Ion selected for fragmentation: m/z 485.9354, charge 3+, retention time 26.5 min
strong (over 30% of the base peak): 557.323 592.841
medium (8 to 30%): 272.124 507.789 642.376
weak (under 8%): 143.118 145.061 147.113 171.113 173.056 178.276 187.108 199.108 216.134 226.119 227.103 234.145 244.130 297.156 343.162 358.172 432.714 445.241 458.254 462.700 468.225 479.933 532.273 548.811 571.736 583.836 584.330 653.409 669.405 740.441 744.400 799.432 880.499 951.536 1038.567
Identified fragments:
- y1 +K, 147.113
- y2 +S, 234.145
- y4 +PN, 445.241
- y5 +S, 532.273
- y8^2+ +RIN, 458.254
- y9^2+ +V, 507.789
- y10^2+ +V, 557.323
- y11^2+ +A, 592.841
- y12^2+ +V, 642.376
- b2 +GD, 173.056
- b3 +V, 272.124
- b4 +A, 343.162
- y2-H2O, 216.134
- y10-NH3^2+, 548.811
- y11-H2O^2+, 583.836
- y11-NH3^2+, 584.330
- a2, 145.061
- a3, 244.130
- parent-H2O^3+, 479.933
- internal VA-CO, 143.118
- internal VA, 171.113
Hits: {"GDVAVVRINSPNSK": "99%"}
Modified residues: none
Molecular formula: C61H106N20O21
Calculated monoisotopic mass: 1454.7841 Da
Error: +0.2 ppm
Intensity explained: 80%
Cleavages seen: 9 of 13
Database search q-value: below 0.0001
Precursor neutral mass: 1454.784 Da

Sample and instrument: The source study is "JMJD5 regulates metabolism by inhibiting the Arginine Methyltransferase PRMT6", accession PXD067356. The study's record names Homo sapiens and Mus musculus. Experimental condition: genotype: JMJD5 catalytically dead mutant. enzyme=trypsin. Spectra from Orbitrap Fusion Lumos, fragmentation method HCD.